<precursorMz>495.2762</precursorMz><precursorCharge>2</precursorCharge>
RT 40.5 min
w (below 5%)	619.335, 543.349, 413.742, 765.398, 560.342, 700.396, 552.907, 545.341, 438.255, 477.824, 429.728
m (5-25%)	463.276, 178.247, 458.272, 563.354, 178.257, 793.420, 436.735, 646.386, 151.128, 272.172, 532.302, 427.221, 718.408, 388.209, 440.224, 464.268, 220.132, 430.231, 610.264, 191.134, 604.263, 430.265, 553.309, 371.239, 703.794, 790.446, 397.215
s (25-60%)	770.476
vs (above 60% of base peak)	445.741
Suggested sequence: VPM[Oxidation]TSRLGL (confidence 0.99)
Elemental formula: C42H76N12O13S
Theoretical neutral mass: 988.5376 Da
Precursor error: +0.3 ppm
Intensity explained: 46%
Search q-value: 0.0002
Source protein: DNA-dependent protein kinase catalytic subunit (PRKDC, P78527)
Position in protein: 3794-3802
Observed mass: 988.538 Da
Order not fixed by the main ion series: S5-G8
Interpreted peaks: 388.209 -> y7-H2O^2, 397.215 -> y7^2, 413.742 -> y8-CH4SO^2, 429.728 -> b8^2, 436.735 -> y8-H2O^2, 445.741 -> y8^2, 458.272 -> internal TSRL, 463.276 -> parent-CH4SO^2, 545.341 -> y5, 646.386 -> y6, 793.420 -> y7

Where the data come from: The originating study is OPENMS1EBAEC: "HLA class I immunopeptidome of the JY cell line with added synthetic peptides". The biological source of the sample is Homo sapiens. Sample conditions: strain: JY cell line. Prep note: protease digestion skipped. The experiment used CID for fragmentation.